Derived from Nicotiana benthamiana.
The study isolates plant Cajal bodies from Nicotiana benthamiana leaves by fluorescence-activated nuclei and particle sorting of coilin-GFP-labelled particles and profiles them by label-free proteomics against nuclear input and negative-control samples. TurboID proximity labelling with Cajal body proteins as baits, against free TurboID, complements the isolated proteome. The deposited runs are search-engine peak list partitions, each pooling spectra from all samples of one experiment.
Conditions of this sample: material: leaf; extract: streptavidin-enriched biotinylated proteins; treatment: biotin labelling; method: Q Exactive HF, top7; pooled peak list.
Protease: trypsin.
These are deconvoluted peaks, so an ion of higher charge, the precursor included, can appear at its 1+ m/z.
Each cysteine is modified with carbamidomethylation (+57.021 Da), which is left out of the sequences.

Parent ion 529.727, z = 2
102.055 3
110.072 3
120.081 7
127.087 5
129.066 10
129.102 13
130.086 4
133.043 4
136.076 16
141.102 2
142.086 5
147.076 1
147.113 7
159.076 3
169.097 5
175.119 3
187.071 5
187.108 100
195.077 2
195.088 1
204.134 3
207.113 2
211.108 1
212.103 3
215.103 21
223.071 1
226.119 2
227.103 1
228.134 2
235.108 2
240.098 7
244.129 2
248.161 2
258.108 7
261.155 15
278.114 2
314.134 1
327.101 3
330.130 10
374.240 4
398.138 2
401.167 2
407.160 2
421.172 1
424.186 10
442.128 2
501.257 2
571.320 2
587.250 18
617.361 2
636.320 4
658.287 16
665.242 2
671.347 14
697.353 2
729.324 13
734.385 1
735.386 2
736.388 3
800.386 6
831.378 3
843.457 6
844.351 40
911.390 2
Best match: DVDAAYM[Dioxidation]NK
Match confidence: fairly high
Modifications: dioxidation on M7
Calculated monoisotopic mass: 1057.4386 Da
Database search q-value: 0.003
Neutral mass: 1057.439 Da
Annotated peaks:
mz,ion
187.108,a2
844.351,y7
215.103,b2
587.250,y4
658.287,y5
136.076,imm(Y)
261.155,y2
129.102,y1-18
729.324,y6
330.130,b3
424.186,y3
258.108,int DAA
147.113,y1
187.071,int DA
130.086,y1-17
159.076,int DA-28
327.101,int YM[Dioxidation]
244.129,y2-17
401.167,b4
207.113,int AY-28
407.160,y3-17
235.108,int AY
398.138,int AYM[Dioxidation]
421.172,int DAAY